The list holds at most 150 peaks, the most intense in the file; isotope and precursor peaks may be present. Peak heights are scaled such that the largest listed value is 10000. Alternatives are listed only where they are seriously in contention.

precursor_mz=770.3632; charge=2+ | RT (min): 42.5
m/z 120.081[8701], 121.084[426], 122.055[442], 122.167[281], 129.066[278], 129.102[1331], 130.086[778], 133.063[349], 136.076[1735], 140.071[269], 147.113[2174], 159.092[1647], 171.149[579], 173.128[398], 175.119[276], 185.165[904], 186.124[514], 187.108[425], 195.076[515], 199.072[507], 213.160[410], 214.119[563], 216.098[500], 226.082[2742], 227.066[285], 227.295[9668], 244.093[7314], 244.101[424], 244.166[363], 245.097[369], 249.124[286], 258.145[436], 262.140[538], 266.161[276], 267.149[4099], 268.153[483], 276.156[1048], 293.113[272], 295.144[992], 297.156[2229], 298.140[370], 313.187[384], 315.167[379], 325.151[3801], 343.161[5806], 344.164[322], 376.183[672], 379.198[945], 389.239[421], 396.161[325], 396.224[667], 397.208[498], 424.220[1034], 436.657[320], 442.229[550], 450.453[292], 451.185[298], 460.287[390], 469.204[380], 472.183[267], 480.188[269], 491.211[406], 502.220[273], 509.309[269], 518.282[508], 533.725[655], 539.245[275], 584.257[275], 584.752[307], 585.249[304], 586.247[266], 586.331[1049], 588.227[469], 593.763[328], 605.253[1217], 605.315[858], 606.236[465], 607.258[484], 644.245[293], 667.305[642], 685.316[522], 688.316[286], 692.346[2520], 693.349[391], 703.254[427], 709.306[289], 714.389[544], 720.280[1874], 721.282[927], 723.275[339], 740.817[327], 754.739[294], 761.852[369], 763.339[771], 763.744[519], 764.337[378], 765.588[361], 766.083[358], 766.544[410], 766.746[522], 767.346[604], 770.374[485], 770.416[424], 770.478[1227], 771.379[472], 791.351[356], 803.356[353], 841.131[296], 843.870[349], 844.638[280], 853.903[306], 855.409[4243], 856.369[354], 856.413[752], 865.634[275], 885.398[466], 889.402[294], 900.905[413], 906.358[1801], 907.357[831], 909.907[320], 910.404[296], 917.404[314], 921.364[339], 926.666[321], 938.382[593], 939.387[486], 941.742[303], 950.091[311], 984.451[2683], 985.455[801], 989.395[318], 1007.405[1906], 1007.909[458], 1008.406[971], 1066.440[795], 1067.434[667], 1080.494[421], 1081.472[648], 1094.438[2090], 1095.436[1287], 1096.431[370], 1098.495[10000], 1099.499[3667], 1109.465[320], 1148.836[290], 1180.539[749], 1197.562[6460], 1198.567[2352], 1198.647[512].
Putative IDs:
* ENVVNEYSSELEK: firm
Mods: none | Monoisotopic mass: 1538.7100 Da | Precursor error: +1.2 ppm | Intensity explained: 47% | Bond coverage: 11 of 12 | Source protein: Fibrinogen beta chain (FGB, P02675) | Protein's organism: Homo sapiens | Measured neutral mass: 1538.712 Da | Cleavage: one end was not made by the enzyme | Order not shown by the fragments: E1-N2
Explained peaks: 1098.495 y9; 244.093 b2; 1197.562 y10; 343.161 b3; 855.409 y7; 325.151 b3-H2O; 1099.499 y9 isotope; 226.082 b2-H2O; 984.451 y8; 692.346 y6; 1198.567 y10 isotope; 147.113 y1; 136.076 Imm-Y; 129.102 y1-H2O; 276.156 y2; 424.220 b4-H2O; 605.315 y5; 985.455 y8 isotope; 130.086 y1-NH3; 856.413 y7 isotope; 1180.539 y10-NH3; 1081.472 y9-NH3; 667.305 b6-H2O; 214.119 int NV; 442.229 b4; 685.316 b6; 186.124 int NV-CO; 518.282 y4; 216.098 a2; 258.145 y2-H2O; 1080.494 y9-H2O; 389.239 y3; 693.349 y6 isotope; 313.187 int NVV; 315.167 a3; 245.097 b2 isotope; 761.852 p-NH3++; 344.164 b3 isotope; 917.404 b8-H2O; 227.066 b2-NH3; 539.245 b5-NH3; 293.113 int EY

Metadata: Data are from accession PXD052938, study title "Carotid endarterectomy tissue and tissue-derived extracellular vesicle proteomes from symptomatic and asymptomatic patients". Source species: Homo sapiens. The digest was prepared with trypsin. Tandem mass spectra were obtained on Orbitrap Exploris 480 by means of HCD fragmentation.